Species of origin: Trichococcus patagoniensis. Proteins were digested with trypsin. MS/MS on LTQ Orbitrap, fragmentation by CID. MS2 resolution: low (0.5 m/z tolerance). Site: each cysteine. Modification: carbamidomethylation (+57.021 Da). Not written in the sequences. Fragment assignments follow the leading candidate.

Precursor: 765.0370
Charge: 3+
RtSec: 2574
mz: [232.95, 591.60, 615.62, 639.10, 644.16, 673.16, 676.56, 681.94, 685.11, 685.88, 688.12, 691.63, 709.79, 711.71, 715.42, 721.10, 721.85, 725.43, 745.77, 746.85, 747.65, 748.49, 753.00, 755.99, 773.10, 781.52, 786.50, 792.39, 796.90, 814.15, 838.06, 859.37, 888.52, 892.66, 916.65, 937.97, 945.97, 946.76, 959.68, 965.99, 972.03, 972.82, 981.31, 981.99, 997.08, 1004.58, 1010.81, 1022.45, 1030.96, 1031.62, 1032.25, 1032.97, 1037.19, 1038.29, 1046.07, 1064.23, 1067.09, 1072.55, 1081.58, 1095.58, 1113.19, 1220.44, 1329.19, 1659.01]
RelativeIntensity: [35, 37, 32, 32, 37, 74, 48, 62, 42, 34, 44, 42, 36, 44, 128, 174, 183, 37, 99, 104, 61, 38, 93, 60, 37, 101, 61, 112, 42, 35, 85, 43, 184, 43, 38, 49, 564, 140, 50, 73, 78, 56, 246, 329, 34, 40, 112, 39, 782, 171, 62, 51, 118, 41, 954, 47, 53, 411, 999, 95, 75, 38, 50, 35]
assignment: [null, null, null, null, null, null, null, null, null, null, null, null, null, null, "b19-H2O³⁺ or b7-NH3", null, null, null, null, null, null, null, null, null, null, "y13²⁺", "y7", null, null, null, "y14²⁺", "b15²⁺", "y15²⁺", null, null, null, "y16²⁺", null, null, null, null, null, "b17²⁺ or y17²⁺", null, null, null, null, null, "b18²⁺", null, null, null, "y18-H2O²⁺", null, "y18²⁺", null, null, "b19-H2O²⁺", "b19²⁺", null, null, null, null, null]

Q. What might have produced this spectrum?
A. SDEADTIAYFKEHPLDEVTL
ID confidence: 99%